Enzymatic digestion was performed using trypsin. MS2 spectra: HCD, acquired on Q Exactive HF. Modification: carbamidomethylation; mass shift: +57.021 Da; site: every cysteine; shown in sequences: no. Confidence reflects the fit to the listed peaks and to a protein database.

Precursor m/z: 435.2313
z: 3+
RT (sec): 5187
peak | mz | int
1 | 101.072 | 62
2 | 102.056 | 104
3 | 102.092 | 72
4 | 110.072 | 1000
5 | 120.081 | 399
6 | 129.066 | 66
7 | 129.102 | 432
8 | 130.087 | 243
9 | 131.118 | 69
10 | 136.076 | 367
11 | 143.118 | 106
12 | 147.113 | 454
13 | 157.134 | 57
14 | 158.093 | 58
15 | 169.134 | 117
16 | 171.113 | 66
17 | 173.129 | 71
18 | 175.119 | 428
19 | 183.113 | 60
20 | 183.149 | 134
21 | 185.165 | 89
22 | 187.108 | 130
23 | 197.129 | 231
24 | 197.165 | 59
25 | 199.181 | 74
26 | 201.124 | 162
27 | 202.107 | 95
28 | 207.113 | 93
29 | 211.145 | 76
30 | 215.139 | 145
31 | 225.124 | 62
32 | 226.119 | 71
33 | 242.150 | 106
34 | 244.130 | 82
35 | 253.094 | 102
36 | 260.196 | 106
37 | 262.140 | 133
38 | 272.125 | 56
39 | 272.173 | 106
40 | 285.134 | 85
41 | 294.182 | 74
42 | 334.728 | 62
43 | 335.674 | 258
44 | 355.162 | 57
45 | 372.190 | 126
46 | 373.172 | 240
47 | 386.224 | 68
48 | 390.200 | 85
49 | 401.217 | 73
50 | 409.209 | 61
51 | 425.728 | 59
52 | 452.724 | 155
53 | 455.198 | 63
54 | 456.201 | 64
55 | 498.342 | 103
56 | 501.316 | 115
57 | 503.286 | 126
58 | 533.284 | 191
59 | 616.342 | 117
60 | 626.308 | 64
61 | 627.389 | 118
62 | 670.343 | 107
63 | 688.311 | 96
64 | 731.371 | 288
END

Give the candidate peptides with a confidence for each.
KDELSDLIQDK [firm]

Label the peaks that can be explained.
101.072  immonium Q
102.056  immonium E
129.102  y1-H2O
130.087  y1-NH3
147.113  y1
226.119  b2-H2O
244.130  b2
262.140  y2
355.162  b3-H2O
372.190  y3-H2O
373.172  b3
390.200  y3
503.286  y4
688.311  b6

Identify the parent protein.
Lysosome-Related Organelle protein (lro-1, L8E833, Caenorhabditis elegans), residues 264 to 274.

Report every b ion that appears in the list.
b2, b3 and b6.